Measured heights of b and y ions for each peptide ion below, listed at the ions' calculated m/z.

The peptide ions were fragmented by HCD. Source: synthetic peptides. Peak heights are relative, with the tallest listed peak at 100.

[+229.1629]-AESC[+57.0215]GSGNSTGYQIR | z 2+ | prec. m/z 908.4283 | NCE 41
[
peak 1641.738 / 12 = b14
peak 1515.649 / 13 = y14
peak 1400.595 / 6 = b12
peak 1386.607 / 27 = y13
peak 1299.575 / 9 = y12
peak 1237.532 / 20 = b11
peak 1139.544 / 19 = y11
peak 1082.522 / 8 = y10
peak 1079.463 / 13 = b9
peak 995.490 / 11 = y9
peak 992.430 / 34 = b8
peak 938.469 / 9 = y8
peak 878.388 / 24 = b7
peak 824.426 / 15 = y7
peak 821.366 / 25 = b6
peak 737.394 / 14 = y6
peak 734.334 / 32 = b5
peak 677.313 / 28 = b4
peak 636.346 / 26 = y5
peak 579.325 / 6 = y4
peak 517.282 / 28 = b3
peak 430.250 / 72 = b2
peak 416.262 / 11 = y3
peak 301.207 / 79 = b1
peak 288.203 / 16 = y2
peak 175.119 / 100 = y1
]

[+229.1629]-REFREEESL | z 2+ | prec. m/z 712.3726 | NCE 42
[
peak 1205.611 / 18 = b7
peak 1038.474 / 41 = y8
peak 909.431 / 85 = y7
peak 762.363 / 18 = y6
peak 662.382 / 38 = b3
peak 646.825 / 99 = b8 2+
peak 603.309 / 100 = b7 2+
peak 538.788 / 92 = b6 2+
peak 515.314 / 37 = b2
peak 474.267 / 66 = b5 2+
peak 409.745 / 86 = b4 2+
peak 386.271 / 96 = b1
peak 219.134 / 93 = y2
peak 132.102 / 73 = y1
]

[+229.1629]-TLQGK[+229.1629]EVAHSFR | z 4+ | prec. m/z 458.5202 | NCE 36
[
peak 845.426 / 7 = y7
peak 750.928 / 3 = y11 2+
peak 716.384 / 10 = y6
peak 694.386 / 5 = y10 2+
peak 643.398 / 26 = b8 2+
peak 630.357 / 17 = y9 2+
peak 617.315 / 45 = y5
peak 607.879 / 35 = b7 2+
peak 601.846 / 2 = y8 2+
peak 572.361 / 7 = b3
peak 558.345 / 100 = b6 2+
peak 552.987 / 2 = b11 3+
peak 546.278 / 44 = y4
peak 493.824 / 47 = b5 2+
peak 444.302 / 41 = b2
peak 409.219 / 61 = y3
peak 358.696 / 2 = y6 2+
peak 331.218 / 28 = b1
peak 322.187 / 9 = y2
peak 309.161 / 8 = y5 2+
peak 273.643 / 30 = y4 2+
peak 175.119 / 26 = y1
]

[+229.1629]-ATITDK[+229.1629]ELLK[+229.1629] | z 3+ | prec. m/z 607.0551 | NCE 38
[
peak 1304.819 / 3 = y7
peak 759.979 / 27 = y9 2+
peak 731.414 / 52 = b5
peak 722.445 / 21 = b9 2+
peak 709.455 / 11 = y8 2+
peak 665.903 / 27 = b8 2+
peak 652.913 / 19 = y7 2+
peak 616.387 / 8 = b4
peak 609.361 / 32 = b7 2+
peak 602.444 / 19 = y3
peak 544.876 / 100 = y5 2+
peak 515.339 / 14 = b3
peak 489.360 / 26 = y2
peak 402.255 / 20 = b2
peak 376.276 / 47 = y1
peak 301.207 / 29 = b1
]

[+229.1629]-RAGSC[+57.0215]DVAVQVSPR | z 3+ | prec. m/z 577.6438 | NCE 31
[
peak 1046.525 / 7 = b8
peak 876.419 / 3 = b6
peak 855.505 / 20 = y8
peak 756.436 / 20 = y7
peak 730.380 / 10 = b12 2+
peak 686.864 / 10 = b11 2+
peak 685.399 / 20 = y6
peak 637.330 / 27 = b10 2+
peak 586.331 / 23 = y5
peak 573.300 / 23 = b9 2+
peak 523.766 / 40 = b8 2+
peak 488.248 / 23 = b7 2+
peak 458.272 / 17 = y4
peak 438.713 / 100 = b6 2+
peak 381.200 / 3 = b5 2+
peak 359.204 / 10 = y3
peak 301.185 / 3 = b4 2+
peak 272.172 / 7 = y2
peak 175.119 / 7 = y1
]

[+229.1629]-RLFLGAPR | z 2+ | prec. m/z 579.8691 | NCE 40
[
peak 887.566 / 34 = b6
peak 816.529 / 32 = b5
peak 773.467 / 56 = y7
peak 759.508 / 8 = b4
peak 660.383 / 22 = y6
peak 646.424 / 9 = b3
peak 513.314 / 13 = y5
peak 499.355 / 5 = b2
peak 444.287 / 20 = b6 2+
peak 408.768 / 25 = b5 2+
peak 400.230 / 14 = y4
peak 386.271 / 39 = b1
peak 343.209 / 5 = y3
peak 272.172 / 29 = y2
peak 175.119 / 100 = y1
]

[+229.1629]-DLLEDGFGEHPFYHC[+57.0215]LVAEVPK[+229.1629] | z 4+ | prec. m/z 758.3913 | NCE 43
[
peak 1342.648 / 6 = b10
peak 1205.589 / 17 = b9
peak 1076.546 / 5 = b8
peak 1019.525 / 5 = b7
peak 943.949 / 5 = b14 2+
peak 875.420 / 16 = b13 2+
peak 872.456 / 14 = b6
peak 815.435 / 18 = b5
peak 793.888 / 19 = b12 2+
peak 772.477 / 7 = y5
peak 720.354 / 5 = b11 2+
peak 701.440 / 5 = y4
peak 700.408 / 9 = b4
peak 682.979 / 2 = b15 3+
peak 671.827 / 25 = b10 2+
peak 629.635 / 2 = b14 3+
peak 572.397 / 9 = y3
peak 571.365 / 13 = b3
peak 473.328 / 100 = y2
peak 458.281 / 13 = b2
peak 376.276 / 36 = y1
peak 345.197 / 8 = b1
peak 237.168 / 5 = y2 2+
]

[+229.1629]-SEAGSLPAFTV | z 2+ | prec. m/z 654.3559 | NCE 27
[
peak 1089.578 / 25 = b9
peak 942.509 / 51 = b8
peak 774.419 / 100 = b6
peak 661.335 / 19 = b5
peak 534.292 / 27 = y5
peak 517.282 / 5 = b3
peak 366.202 / 8 = y3
peak 219.134 / 35 = y2
peak 118.086 / 1 = y1
]

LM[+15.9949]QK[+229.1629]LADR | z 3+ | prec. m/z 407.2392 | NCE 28
[
peak 553.813 / 38 = y7 2+
peak 480.295 / 100 = y6 2+
peak 474.267 / 16 = y4
peak 416.266 / 22 = y5 2+
peak 389.185 / 2 = b3
peak 373.725 / 9 = b4 2+
peak 361.183 / 11 = y3
peak 290.146 / 3 = y2
peak 261.127 / 8 = b2
peak 175.119 / 8 = y1
]